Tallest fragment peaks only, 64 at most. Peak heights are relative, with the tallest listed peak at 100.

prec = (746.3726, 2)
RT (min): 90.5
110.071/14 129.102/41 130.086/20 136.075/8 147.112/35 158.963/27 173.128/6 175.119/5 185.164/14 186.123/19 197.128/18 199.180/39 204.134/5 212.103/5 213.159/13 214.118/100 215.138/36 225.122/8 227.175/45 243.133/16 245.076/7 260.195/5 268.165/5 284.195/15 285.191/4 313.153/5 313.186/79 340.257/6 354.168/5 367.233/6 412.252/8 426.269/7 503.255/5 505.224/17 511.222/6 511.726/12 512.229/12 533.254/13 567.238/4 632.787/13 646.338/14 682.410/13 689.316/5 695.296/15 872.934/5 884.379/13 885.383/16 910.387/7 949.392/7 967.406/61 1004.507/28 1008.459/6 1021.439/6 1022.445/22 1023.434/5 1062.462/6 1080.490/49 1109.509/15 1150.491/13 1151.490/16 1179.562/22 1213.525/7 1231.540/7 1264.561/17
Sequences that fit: {"VNVVLGSQW(+3.99)GDEGK": 0.90}
Molecular formula: C64H102N18O23
Error: -3.9 ppm
Matched intensity: 49%
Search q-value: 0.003
Protein: Adenylosuccinate synthetase (ADE12, P80210)
Precursor neutral mass: 1490.731 Da
Marked peaks:
110.071/14 [unknown] 129.102/41 [y1-H2O] 130.086/20 [y1-NH3] 136.075/8 [unknown] 147.112/35 [y1] 158.963/27 [unknown] 173.128/6 [unknown] 175.119/5 [unknown] 185.164/14 [int VL-CO] 186.123/19 [a2] 197.128/18 [unknown] 199.180/39 [unknown] 204.134/5 [y2] 212.103/5 [unknown] 213.159/13 [int VL] 214.118/100 [b2] 215.138/36 [unknown] 225.122/8 [unknown] 227.175/45 [unknown] 243.133/16 [unknown] 245.076/7 [int DE] 260.195/5 [unknown] 268.165/5 [unknown] 284.195/15 [unknown] 285.191/4 [a3] 313.153/5 [unknown] 313.186/79 [b3] 340.257/6 [unknown] 354.168/5 [unknown] 367.233/6 [unknown] 412.252/8 [b4] 426.269/7 [int NVVL] 503.255/5 [unknown] 505.224/17 [y5] 511.222/6 [unknown] 511.726/12 [unknown] 512.229/12 [unknown] 533.254/13 [unknown] 567.238/4 [unknown] 632.787/13 [unknown] 646.338/14 [unknown] 682.410/13 [unknown] 689.316/5 [unknown] 695.296/15 [y6] 872.934/5 [unknown] 884.379/13 [unknown] 885.383/16 [unknown] 910.387/7 [y8] 949.392/7 [y9-H2O] 967.406/61 [y9] 1004.507/28 [unknown] 1008.459/6 [unknown] 1021.439/6 [unknown] 1022.445/22 [unknown] 1023.434/5 [unknown] 1062.462/6 [unknown] 1080.490/49 [y10] 1109.509/15 [unknown] 1150.491/13 [unknown] 1151.490/16 [unknown] 1179.562/22 [y11] 1213.525/7 [unknown] 1231.540/7 [unknown] 1264.561/17 [unknown]

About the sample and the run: Species of origin: Saccharomyces cerevisiae. Experimental condition: material: whole cell lysate, affinity pulldown eluate; medium: YPD; time: mid-exponential phase. Enzymatic digestion was performed using trypsin. The peptides were measured on Q Exactive.